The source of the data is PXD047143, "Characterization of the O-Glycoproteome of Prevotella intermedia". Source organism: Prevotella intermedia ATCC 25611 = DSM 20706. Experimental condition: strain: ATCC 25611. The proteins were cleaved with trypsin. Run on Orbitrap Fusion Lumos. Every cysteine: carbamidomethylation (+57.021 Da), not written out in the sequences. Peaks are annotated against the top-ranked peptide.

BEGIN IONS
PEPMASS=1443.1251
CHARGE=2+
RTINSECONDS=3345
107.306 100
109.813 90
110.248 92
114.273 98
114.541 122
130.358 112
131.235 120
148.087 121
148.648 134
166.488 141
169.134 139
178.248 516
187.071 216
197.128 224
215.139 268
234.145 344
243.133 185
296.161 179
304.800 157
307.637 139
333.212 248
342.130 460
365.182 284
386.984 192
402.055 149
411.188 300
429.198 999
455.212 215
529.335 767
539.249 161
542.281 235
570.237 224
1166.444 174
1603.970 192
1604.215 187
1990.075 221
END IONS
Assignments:
y2+ +SK: 234.15
y3+ +V: 333.21
y5+ +PV: 529.34
b2+ +EI: 243.13
b4+ +AD: 429.20
b5+ +I: 542.28
b3-H2O+: 296.16
b4-H2O+: 411.19
a2+: 215.14
int(PV-CO): 169.13
int(AD): 187.07
int(PV): 197.13
int(PED): 342.13
int(DIPE): 455.21
int(PEDID): 570.24
Ranked matches: {"EIADIPEDIDMDFDDMDM[+15.9949]QTPVVSK": "uncertain", "EIADIPEDIDMDFDDM[+15.9949]DMQTPVVSK": "outside chance", "EIADIPEDIDM[+15.9949]DFDDMDMQTPVVSK": "outside chance"}
Neutral mass: 2884.236 Da